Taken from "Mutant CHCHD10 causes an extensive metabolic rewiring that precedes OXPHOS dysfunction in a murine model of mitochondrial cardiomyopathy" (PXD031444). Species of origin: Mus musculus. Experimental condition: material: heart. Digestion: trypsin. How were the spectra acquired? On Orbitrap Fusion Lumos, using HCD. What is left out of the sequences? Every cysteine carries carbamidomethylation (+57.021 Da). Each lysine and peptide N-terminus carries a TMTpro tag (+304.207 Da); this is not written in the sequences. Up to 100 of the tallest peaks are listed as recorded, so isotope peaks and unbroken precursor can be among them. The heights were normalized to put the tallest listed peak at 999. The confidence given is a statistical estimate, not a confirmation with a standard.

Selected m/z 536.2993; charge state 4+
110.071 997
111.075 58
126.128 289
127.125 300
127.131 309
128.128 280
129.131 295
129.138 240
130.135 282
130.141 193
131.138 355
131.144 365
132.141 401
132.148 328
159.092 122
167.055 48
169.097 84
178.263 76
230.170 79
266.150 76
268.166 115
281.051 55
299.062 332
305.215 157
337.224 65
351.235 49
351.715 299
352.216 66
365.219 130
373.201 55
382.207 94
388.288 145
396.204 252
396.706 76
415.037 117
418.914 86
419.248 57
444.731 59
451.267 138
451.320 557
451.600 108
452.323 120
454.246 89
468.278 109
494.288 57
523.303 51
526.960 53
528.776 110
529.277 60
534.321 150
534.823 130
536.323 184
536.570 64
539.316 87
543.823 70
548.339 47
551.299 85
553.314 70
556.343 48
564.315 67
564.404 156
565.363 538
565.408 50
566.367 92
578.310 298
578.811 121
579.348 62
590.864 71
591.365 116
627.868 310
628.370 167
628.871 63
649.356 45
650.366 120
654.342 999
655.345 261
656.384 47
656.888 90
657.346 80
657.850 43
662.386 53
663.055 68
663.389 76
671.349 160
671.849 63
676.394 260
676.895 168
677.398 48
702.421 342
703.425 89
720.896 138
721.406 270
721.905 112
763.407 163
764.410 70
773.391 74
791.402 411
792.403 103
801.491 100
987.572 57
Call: YADHPPAVWVHNK (0.99)
Chemical formula: C88[13C]14H150N22[15N]4O24 | Calculated monoisotopic mass: 2141.1667 Da | Error: +0.6 ppm | Share of listed intensity explained: 80% | Bond coverage: 11 of 12 | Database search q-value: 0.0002 | Source protein: Oxidoreductase NAD-binding domain-containing protein 1 (Oxnad1, Q8VE38) | Location: 131-143 | Species: Mus musculus | Measured neutral mass: 2141.168 Da | Order not shown by the fragments: P6-A7
Fragment annotation: 451.320 is y1 +K, 565.363 is y2 +N, 702.421 is y3 +H, 351.715 is y3 2+, 801.491 is y4 +V, 987.572 is y5 +W, 494.288 is y5 2+, 543.823 is y6 2+ +V, 627.868 is y8 2+ +PA, 418.914 is y8 3+, 676.394 is y9 2+ +P, 451.267 is y9 3+, 468.278 is b1 +Y, 539.316 is b2 +A, 654.342 is b3 +D, 791.402 is b4 +H, 396.204 is b4 2+, 444.731 is b5 2+ +P, 528.776 is b7 2+ +PA, 578.310 is b8 2+ +V, 671.349 is b9 2+ +W, 548.339 is y2-NH3, 773.391 is b4-H2O, 763.407 is a4, 169.097 is internal PA, 266.150 is internal PPA, 268.166 is internal PAV, 365.219 is internal PPAV, 454.246 is internal PAVW, 551.299 is internal PPAVW, 553.314 is internal PAVWV, 650.366 is internal PPAVWV, 110.071 is H immonium, 159.092 is W immonium, 305.215 is tag ion, 126.128 is tag reporter, 127.125 is tag reporter, 127.131 is tag reporter, 128.128 is tag reporter, 129.131 is tag reporter, 129.138 is tag reporter, 130.135 is tag reporter, 130.141 is tag reporter, 131.138 is tag reporter, 131.144 is tag reporter, 132.141 is tag reporter, 132.148 is tag reporter, 111.075 is H immonium iso1, 352.216 is y3 2+ iso1, 396.706 is b4 2+ iso1, 419.248 is y8 3+ iso1, 451.600 is y9 3+ iso1, 452.323 is y1 iso1, 529.277 is b7 2+ iso1, 566.367 is y2 iso1, 578.811 is b8 2+ iso1, 628.370 is y8 2+ iso1, 628.871 is y8 2+ iso2, 655.345 is b3 iso1, 671.849 is b9 2+ iso1, 676.895 is y9 2+ iso1, 677.398 is y9 2+ iso2, 703.425 is y3 iso1, 764.410 is a4 iso1, 792.403 is b4 iso1